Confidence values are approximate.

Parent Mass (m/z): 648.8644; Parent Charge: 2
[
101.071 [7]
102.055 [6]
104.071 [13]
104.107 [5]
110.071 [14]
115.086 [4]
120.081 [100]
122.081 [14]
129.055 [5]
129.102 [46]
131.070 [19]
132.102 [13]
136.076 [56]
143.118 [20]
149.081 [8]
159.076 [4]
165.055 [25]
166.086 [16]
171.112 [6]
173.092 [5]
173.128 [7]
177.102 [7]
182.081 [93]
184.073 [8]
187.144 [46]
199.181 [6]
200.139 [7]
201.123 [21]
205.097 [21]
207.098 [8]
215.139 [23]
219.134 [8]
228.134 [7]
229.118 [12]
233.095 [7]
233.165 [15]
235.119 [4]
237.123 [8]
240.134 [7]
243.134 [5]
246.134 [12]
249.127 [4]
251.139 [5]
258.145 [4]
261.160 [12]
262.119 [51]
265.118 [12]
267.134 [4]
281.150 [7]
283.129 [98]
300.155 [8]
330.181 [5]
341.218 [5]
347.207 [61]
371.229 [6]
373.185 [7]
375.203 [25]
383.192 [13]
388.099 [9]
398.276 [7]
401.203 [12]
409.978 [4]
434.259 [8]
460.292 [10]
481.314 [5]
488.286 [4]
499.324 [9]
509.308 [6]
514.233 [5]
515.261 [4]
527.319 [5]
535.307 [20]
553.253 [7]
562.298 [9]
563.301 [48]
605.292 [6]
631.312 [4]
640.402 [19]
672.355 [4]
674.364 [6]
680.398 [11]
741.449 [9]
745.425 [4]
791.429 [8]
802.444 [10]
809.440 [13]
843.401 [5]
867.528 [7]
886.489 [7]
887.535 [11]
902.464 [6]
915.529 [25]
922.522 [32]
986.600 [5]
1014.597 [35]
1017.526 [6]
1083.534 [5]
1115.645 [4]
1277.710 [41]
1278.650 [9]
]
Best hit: FGGIIEKGLVTY
Confidence in the match: 99%
PTMs: none
Intensity explained: 54%
Bonds covered: 10 of 11
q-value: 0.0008
Protein: CCR4-NOT transcription complex subunit 1 (CNOT1, A5YKK6)
Species: Homo sapiens
Assignments:
182.081 → y1 +Y
283.129 → y2 +T
680.398 → y6
809.440 → y7 +E
922.522 → y8 +I
205.097 → b2 +FG
262.119 → b3 +G
375.203 → b4 +I
488.286 → b5 +I
745.425 → b7 +EK
802.444 → b8 +G
915.529 → b9 +L
1014.597 → b10 +V
1115.645 → b11 +T
265.118 → y2-H2O
791.429 → y7-H2O
177.102 → a2
347.207 → a4
460.292 → a5
887.535 → a9
986.600 → a10
143.118 → internal-GI-CO
171.112 → internal-GI
173.128 → internal-VT-CO
201.123 → internal-VT
215.139 → internal-IE-CO
228.134 → internal-GGI
240.134 → internal-EK-H2O
243.134 → internal-IE
258.145 → internal-EK
341.218 → internal-GGII
371.229 → internal-IEK
398.276 → internal-KGLV
102.055 → imm. E
120.081 → imm. F
136.076 → imm. Y

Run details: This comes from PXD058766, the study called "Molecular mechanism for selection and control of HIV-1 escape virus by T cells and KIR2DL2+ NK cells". Species listed for the study: Homo sapiens and Human immunodeficiency virus 1. Conditions of this sample: strain: CD4.221-C*12:02; material: B lymphoblastoid cells; treatment: HIV-1 NL4-3 PolV472A infection; genotype: virus Pol V472A mutant; time: 3 days post infection; extract: HLA class I peptides (W6/32 immunoprecipitation); fraction: odd fraction pool. Peptides analyzed as is, no protease digest. For these measurements the instrument was Q Exactive HF.